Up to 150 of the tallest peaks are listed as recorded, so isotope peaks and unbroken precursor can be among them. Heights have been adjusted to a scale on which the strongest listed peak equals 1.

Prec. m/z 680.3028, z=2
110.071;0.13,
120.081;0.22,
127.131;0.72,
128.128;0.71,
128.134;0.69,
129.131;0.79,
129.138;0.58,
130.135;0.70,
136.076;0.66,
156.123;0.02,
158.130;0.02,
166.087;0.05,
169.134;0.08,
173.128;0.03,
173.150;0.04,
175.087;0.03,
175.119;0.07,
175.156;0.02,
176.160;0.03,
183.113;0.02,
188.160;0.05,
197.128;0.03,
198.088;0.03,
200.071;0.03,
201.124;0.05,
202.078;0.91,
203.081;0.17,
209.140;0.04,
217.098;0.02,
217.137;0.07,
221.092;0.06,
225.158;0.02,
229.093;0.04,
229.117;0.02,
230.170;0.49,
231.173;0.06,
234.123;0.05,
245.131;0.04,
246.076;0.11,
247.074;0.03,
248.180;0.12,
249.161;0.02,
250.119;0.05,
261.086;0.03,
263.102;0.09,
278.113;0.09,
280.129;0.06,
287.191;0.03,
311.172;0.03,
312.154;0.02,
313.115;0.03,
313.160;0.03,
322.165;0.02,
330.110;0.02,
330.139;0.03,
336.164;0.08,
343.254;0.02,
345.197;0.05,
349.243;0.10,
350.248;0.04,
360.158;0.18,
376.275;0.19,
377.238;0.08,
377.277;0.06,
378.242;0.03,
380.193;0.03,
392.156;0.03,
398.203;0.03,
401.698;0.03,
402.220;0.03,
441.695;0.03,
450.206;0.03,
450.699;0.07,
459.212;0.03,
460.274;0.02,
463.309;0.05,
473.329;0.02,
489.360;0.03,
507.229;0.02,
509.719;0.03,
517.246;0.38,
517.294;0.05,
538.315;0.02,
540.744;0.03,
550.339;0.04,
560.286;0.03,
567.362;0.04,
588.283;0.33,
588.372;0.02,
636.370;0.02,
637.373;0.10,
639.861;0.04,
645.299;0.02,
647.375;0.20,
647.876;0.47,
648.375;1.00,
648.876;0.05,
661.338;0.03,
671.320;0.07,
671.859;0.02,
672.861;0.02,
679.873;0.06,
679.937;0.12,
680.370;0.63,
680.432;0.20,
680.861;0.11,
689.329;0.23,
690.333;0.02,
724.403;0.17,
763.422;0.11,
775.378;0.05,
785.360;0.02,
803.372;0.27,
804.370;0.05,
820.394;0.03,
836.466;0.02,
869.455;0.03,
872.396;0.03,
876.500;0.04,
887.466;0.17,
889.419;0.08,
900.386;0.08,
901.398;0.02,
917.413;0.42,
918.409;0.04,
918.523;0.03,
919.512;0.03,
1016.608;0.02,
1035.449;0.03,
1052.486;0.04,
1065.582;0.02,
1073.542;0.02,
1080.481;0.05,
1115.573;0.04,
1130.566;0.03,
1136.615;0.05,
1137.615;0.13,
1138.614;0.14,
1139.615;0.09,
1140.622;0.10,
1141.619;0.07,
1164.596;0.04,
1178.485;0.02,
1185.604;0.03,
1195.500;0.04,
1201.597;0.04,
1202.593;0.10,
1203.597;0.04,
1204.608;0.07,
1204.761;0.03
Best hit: [TMT6plex]-DGDATNNYNF
Estimated probability: 99%
Modifications: a TMT 6/10/11-plex tag on the N-terminus
Chemical formula: C55[13C]4H83N14[15N]O22
Bonds covered: 9 of 9
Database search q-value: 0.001
From protein: Porin family protein (EU348_02495, A0A411DI92)
Residues: 192-201
Termini: one end was not made by the enzyme
Interpreted peaks:
  166.087 y1
  280.129 y2
  345.197 b1
  402.220 b2
  517.246 b3
  588.283 b4
  689.329 b5
  803.372 b6
  917.413 b7
  1080.481 b8
  263.102 y2-NH3
  671.320 b5-H2O
  785.360 b6-H2O
  900.386 b7-NH3
  560.286 a4
  661.338 a5
  775.378 a6
  889.419 a7
  1052.486 a8
  330.139 int(TNN)
  392.156 int(NNY)
  120.081 F immonium
  136.076 Y immonium
  230.170 tag ion
  127.131 reporter ion
  128.128 reporter ion
  128.134 reporter ion
  129.131 reporter ion
  129.138 reporter ion
  130.135 reporter ion
  231.173 tag ion isotope
  690.333 b5 isotope
  804.370 b6 isotope
  918.409 b7 isotope

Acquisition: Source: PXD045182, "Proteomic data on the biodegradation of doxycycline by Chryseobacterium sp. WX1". Organism: Chryseobacterium sp. P567. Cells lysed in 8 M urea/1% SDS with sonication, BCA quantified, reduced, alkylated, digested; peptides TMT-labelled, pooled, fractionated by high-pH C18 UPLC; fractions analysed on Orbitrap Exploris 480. Recorded for this sample: strain: WX1; material: cells; time: 24 h; medium: doxycycline degradation medium. The protein sample was treated with trypsin for digestion. Recorded with HCD fragmentation (instrument: Orbitrap Exploris 480).